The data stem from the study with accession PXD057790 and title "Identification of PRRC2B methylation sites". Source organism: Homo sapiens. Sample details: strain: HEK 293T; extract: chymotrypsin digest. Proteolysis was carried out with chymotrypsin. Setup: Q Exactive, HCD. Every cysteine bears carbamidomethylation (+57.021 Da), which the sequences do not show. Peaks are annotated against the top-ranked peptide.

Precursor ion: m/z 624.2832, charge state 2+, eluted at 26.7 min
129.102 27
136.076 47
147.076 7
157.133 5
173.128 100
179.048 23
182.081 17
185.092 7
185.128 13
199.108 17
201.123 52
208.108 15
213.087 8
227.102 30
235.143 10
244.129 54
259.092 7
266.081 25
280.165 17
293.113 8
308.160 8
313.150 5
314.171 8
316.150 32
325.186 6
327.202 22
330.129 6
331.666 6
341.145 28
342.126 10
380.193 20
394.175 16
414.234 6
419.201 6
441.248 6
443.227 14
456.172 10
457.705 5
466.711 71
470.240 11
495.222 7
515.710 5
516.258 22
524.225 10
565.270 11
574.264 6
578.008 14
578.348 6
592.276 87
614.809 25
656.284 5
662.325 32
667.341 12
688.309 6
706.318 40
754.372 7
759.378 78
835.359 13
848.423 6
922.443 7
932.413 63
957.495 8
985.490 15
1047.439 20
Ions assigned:
173.13	a2
179.05	y1
185.09	int(DP-28)
199.11	int(PT)
201.12	b2
213.09	int(DP)
227.10	int(PE)
266.08	y2
313.15	int(NPT)
316.15	b3
327.20	int(PTK)
341.15	int(PEN)
342.13	int(DPE)
394.18	y3
414.23	int(PTKS)
441.25	int(NPTK)
456.17	int(DPEN)
457.71	y8-18(2+)
466.71	y8(2+)
495.22	y4
515.71	y9-17(2+)
524.23	y9(2+)
574.26	y5-18
592.28	y5
656.28	b6
667.34	int(PENPTK)
688.31	y6-18
706.32	y6
835.36	y7
932.41	y8
1047.44	y9
Leading candidate: SLDPENPTKSC
Match confidence: 99%
Formula: C50H82N14O21S | Monoisotopic mass: 1246.5500 Da | Mass error: +1.5 ppm | Cleavages seen: 9 of 10 | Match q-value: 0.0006